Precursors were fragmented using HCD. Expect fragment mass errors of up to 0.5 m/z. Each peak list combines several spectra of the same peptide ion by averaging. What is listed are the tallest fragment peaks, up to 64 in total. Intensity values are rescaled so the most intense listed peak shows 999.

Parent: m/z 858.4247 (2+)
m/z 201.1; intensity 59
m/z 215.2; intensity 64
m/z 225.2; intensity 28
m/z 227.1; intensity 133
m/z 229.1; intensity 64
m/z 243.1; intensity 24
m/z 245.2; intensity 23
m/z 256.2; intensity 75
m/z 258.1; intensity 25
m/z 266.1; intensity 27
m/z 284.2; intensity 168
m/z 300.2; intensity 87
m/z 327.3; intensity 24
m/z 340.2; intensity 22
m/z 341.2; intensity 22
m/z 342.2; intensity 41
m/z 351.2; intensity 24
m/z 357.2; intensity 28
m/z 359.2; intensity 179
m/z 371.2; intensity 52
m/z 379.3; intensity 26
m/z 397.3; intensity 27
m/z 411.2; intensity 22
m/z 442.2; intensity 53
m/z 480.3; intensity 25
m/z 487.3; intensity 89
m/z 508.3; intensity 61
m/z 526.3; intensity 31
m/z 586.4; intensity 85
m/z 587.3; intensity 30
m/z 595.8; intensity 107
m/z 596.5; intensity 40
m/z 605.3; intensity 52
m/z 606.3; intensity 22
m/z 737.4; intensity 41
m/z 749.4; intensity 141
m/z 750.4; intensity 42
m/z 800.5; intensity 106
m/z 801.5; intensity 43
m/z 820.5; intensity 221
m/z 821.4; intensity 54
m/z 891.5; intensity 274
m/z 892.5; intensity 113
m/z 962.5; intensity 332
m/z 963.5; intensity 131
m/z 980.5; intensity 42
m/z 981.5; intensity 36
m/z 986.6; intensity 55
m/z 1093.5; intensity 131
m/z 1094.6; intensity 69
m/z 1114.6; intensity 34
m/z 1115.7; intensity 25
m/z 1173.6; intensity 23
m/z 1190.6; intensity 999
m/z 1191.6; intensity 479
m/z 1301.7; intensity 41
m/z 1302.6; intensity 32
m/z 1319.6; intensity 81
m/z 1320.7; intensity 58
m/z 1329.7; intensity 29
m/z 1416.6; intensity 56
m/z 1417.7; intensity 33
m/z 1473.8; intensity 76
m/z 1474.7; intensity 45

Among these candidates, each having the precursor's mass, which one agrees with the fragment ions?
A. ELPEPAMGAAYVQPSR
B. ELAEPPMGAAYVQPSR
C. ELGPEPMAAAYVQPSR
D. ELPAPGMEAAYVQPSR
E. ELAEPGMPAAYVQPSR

C, peptide ELGPEPMAAAYVQPSR.

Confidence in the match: secure, 99%
Interpreted peaks: y_3 (359.2), y_4 (487.3), y_5 (586.4), y_6 (749.4), y_7 (820.5), y_8 (891.5), y_9 (962.5), y_10 (1093.5), y_11 (1190.6), y_11++ (595.8), y_12 (1319.6), y_13 (1416.6), y_14 (1473.8), b_2 (243.1), b_3 (300.2), b_4 (397.3), b_5 (526.3), y_2-NH3 (245.2), y_3-NH3 (342.2), y_11-NH3 (1173.6), y_12-H2O (1301.7), b_2-H2O (225.2), b_4-H2O (379.3), b_5-H2O (508.3), b_6-H2O (605.3), a_2 (215.2), a_13 (1329.7), y_5 isotope (587.3), y_6 isotope (750.4), y_7 isotope (821.4), y_8 isotope (892.5), y_9 isotope (963.5), y_10 isotope (1094.6), y_11 isotope (1191.6), y_12 isotope (1320.7), y_13 isotope (1417.7), y_14 isotope (1474.7)